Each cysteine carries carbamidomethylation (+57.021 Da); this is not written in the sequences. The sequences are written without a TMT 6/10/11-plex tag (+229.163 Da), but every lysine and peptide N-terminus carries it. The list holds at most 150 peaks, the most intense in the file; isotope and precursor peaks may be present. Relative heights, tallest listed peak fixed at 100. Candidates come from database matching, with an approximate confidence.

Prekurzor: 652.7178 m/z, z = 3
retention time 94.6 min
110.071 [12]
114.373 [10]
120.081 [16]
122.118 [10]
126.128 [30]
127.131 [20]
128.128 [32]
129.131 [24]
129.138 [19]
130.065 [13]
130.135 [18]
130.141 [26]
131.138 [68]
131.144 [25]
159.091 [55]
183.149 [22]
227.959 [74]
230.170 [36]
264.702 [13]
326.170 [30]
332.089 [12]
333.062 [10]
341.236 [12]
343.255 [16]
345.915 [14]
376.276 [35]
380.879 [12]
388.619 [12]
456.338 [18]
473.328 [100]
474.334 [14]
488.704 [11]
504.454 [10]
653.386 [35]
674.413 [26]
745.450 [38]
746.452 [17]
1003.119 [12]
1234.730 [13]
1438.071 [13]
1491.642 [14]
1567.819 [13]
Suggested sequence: IIMSAWNPLDIPK (99%)
Modifications: only the fixed ones
Elemental formula: C86[13C]8H152N18[15N]2O22S
Theoretical neutral mass: 1955.1320 Da
Precursor error: -0.2 ppm
Source protein: Thymidylate synthase (Ts, O76511)
Protein positions: 183-195
Neutral mass: 1955.132 Da
Order taken from the database: M3-S4, W6-I11
Peaks accounted for: 376.276 -> y1, 473.328 -> y2, 343.255 -> b1, 456.338 -> b2, 674.413 -> b4, 745.450 -> b5, 326.170 -> internal-PLD, 159.091 -> W immonium, 230.170 -> whole tag, 126.128 -> reporter, 127.131 -> reporter, 128.128 -> reporter, 129.131 -> reporter, 129.138 -> reporter, 130.135 -> reporter, 130.141 -> reporter, 131.138 -> reporter, 131.144 -> reporter, 474.334 -> y2 iso1, 746.452 -> b5 iso1

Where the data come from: The sample was obtained from Drosophila melanogaster. Experimental condition: material: embryos; time: 18-24 h after egg laying; extract: anti-HA immunoprecipitation; mixed conditions: BRWD3-HA IP and Oregon-R control IP, 3 replicates each. Enzymatic digestion was performed using trypsin. Spectra from Orbitrap Fusion, fragmentation method HCD.